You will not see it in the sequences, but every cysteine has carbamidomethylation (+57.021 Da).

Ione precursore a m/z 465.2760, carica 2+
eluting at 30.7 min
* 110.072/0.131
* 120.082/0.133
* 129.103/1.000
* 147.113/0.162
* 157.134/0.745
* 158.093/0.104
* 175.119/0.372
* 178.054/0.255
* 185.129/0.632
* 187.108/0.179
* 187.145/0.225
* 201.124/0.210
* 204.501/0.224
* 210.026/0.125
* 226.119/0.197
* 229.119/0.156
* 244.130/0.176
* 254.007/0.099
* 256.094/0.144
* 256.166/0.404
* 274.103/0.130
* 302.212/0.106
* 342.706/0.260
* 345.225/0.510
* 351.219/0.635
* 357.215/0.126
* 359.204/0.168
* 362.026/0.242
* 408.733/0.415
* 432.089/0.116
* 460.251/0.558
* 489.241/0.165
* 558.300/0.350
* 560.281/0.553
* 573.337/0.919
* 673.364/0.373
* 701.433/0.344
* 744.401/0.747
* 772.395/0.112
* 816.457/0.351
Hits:
1. LDKLDGLR [99%]
Modified residues: none; Molecular formula: C40H72N12O13; Monoisotopic mass: 928.5342 Da; Precursor error: +3.5 ppm; Matched intensity: 39%; Bond coverage: 6 of 7; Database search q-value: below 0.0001; Protein: YLP motif-containing protein 1 (YLPM1, P49750); Position in protein: 2054-2061; Neutral mass: 928.537 Da; Residues whose order the peaks leave open: G6-L7
Interpreted peaks: 158.093 y1-17 | 175.119 y1 | 201.124 a2 | 229.119 b2 | 342.706 y6-17^2 | 345.225 y3 | 351.219 y6^2 | 357.215 b3 | 408.733 y7^2 | 460.251 y4 | 573.337 y5 | 701.433 y6 | 816.457 y7

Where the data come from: The sample under study is from Homo sapiens. Sample conditions: strain: NB4; material: cells; extract: neutravidin pulldown of biotinylated proteins; method: BioID, label-free DDA, Q Exactive HF-X. Digestion protease: trypsin. Tandem mass spectra were obtained by HCD.